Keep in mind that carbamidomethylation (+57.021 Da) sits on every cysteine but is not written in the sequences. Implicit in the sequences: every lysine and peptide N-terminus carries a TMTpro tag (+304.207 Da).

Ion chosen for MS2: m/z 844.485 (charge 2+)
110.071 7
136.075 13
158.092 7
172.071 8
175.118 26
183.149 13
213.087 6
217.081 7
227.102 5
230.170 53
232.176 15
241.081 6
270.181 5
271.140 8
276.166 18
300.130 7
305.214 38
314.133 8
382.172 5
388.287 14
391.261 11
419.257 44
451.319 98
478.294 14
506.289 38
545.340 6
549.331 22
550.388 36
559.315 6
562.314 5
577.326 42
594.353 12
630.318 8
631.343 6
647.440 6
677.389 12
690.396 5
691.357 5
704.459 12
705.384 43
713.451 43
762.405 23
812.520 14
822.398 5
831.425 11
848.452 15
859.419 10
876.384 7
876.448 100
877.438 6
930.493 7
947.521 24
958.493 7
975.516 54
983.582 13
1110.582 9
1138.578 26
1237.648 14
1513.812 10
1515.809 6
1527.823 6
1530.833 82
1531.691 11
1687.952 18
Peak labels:
b6 876.448
y1 451.319
b7 975.516
b1 419.257
b4 705.384
y3 713.451
b3 577.326
b2 506.289
tag ion 305.214
y2 550.388
b8 1138.578
a7 947.521
b5 762.405
a3 549.331
precursor 1687.952
a6 848.452
b9 1237.648
a2 478.294
y4 812.520
y6 983.582
Y immonium 136.075
a4 677.389
a1 391.261
b6-NH3 859.419
a8 1110.582
GNV internal 271.140
GN internal 172.071
QGN internal 300.130
b7-NH3 958.493
b3-H2O 559.315
Best hit: NSAQGNVYVK
Confidence: high, 99%
Other contenders: none
Mods: only the fixed ones | Formula: C62[13C]14H124N16[15N]4O22 | Matched intensity: 66% | Backbone bonds with an ion: 9 of 9 | Protein match: RNA-binding protein 39 (Rbm39, Q8VH51) | Protein positions: 468-477 | Protein's organism: Mus musculus | Neutral mass: 1686.955 Da | Stretches of unproven order: none

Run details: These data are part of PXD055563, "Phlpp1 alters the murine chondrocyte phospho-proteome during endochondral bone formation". The analysed material came from Mus musculus. Sample details: material: chondrocytes; extract: total protein (unenriched); fraction: 07. The protease here was trypsin. The instrument was Orbitrap Fusion Lumos.